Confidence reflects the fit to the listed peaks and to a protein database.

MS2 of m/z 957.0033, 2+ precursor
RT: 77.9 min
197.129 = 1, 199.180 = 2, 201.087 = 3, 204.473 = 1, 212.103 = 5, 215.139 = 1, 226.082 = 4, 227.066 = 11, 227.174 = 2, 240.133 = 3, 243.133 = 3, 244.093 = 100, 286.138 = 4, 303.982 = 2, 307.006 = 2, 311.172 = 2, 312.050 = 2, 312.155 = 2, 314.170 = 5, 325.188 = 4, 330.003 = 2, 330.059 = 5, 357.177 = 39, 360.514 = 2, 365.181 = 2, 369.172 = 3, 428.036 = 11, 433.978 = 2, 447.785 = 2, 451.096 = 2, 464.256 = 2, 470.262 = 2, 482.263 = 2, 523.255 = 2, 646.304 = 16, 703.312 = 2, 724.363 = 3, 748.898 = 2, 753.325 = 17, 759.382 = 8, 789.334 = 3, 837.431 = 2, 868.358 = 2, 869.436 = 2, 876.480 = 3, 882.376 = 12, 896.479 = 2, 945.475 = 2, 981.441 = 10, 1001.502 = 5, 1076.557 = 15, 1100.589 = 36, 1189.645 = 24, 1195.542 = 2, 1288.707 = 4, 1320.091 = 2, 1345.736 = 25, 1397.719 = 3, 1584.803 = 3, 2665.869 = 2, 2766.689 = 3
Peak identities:
876.480	y8
1076.557	y10
1189.645	y11
1288.707	y12
1345.736	y13
244.093	b3
724.363	b8
226.082	b3-H2O
197.129	internal TL-H2O
201.087	internal AE
212.103	internal PN
215.139	internal TL
243.133	internal EL
314.170	internal IAE
325.188	internal PNL
Shortlist:
1) AGDPNLGVIAETLTELGSR [90%]
PTMs: none; Monoisotopic mass: 1911.9902 Da; Backbone bonds with an ion: 6 of 18; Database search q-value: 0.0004; Observed mass: 1911.992 Da

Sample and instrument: Peptides were generated by digestion with trypsin.